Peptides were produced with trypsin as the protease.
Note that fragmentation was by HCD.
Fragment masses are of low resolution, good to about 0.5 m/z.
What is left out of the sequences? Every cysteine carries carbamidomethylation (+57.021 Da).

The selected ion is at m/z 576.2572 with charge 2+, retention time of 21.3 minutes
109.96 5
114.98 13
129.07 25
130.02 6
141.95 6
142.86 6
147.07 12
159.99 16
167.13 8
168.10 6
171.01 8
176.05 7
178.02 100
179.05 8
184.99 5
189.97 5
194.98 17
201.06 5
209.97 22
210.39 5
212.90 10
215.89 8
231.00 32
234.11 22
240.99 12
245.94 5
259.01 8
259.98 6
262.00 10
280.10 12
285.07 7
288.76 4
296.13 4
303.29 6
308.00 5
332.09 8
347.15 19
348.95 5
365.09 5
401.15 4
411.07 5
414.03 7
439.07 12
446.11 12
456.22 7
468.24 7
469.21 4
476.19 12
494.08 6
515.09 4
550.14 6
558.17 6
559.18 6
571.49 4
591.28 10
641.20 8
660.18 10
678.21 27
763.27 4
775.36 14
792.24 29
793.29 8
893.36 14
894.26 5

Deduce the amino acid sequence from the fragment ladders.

The precursor's neutral mass is 1150.500 Da, given m/z 576.2572 and charge 2+.

Beginning at water plus a proton (19.018), read the y ions from the C-terminus:
y1 147.07: +128.05 = K/Q
y2 234.11: +87.04 = S
y3 347.15: +113.04 = L/I
y4 476.19: +129.04 = E
y5 591.28: +115.09 = D
y6 678.21: +86.93 = S
y7 792.24: +114.03 = N
y8 893.36: +101.12 = T
Spacing between the final y ion and MH+: 258.15 = a gap consistent with E + E

Together the steps give {258.15}TNSDELS(K/Q), with each open stretch written as its mass. I and L are not distinguished.

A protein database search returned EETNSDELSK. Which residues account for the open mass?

Gap 258.15 -> EE (258.085)
Total: 1150.499 Da calculated, 1150.500 Da from the precursor.

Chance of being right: 0.99
Matched peaks:
a2: 231.00
y7: 792.24
y6: 678.21
y1-H2O: 129.07
y2: 234.11
y3: 347.15
y7-NH3: 775.36
y8: 893.36
a4: 446.11
y4: 476.19
y1: 147.07
b2-H2O: 240.99
y6-H2O: 660.18
y5: 591.28
a3: 332.09
b2: 259.01
y7 iso1: 793.29
b4-H2O: 456.22
y8 iso1: 894.26
y5 2+: 296.13